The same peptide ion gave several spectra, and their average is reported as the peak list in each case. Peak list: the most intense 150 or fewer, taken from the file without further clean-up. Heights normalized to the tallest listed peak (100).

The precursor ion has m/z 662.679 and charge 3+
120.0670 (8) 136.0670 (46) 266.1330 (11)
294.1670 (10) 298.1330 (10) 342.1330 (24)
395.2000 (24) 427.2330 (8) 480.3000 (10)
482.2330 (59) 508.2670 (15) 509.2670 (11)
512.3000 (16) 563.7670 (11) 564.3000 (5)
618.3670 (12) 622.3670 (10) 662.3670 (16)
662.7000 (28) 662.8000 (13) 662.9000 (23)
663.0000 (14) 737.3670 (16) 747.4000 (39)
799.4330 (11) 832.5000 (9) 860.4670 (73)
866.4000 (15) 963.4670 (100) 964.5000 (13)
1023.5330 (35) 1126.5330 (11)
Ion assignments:
* 294.1670 = y2
* 298.1330 = internal PAE
* 482.2330 = y8^2+
* 508.2670 = internal PPAEL
* 563.7670 = y9^2+
* 618.3670 = b6
* 622.3670 = y5
* 737.3670 = y6
* 747.4000 = b7
* 860.4670 = b8
* 866.4000 = y7
* 963.4670 = y8
* 1023.5330 = b9
* 1126.5330 = y9
Top hit: Q[-17.0265]LKPPAELYPEDINTFK
Confidence: 90%
Competing matches: none
PTMs: cyclisation to pyroglutamate on Q1
Chemical formula: C93H140N20O28
Calculated monoisotopic mass: 1985.0146 Da
Cleavages seen: 8 of 16
Stretches of unproven order: Q1-A6, I13-T15, F16-K17

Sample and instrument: The sample under study is from Rattus norvegicus. MS2 fragmentation method: CID.